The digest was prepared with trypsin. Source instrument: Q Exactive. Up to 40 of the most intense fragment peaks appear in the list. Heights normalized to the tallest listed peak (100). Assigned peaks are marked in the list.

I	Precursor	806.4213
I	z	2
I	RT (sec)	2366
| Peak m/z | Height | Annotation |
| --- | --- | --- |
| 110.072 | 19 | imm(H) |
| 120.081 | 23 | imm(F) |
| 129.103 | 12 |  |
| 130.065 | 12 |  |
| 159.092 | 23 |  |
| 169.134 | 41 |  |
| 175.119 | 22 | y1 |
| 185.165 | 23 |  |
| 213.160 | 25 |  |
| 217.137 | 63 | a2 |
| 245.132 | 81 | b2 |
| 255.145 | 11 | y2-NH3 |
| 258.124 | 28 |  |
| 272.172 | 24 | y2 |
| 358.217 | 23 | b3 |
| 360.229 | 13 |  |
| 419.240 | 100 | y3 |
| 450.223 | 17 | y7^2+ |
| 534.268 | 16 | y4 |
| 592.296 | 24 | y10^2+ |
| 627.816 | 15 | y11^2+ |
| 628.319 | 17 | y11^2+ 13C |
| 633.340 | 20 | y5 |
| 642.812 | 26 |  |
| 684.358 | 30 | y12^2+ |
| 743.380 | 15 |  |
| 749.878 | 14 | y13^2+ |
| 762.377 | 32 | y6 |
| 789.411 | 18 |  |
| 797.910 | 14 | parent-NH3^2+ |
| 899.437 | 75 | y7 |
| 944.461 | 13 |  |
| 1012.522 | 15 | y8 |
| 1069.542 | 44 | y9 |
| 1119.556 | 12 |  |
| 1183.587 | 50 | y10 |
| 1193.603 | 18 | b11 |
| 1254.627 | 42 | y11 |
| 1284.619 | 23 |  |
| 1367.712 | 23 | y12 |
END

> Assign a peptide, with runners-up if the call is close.
#1 LMLANGLHEVDFPR (confident)

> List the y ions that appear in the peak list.
y1, y2, y3, y4, y5, y6, y7, y8, y9, y10, y11, y12 and y13.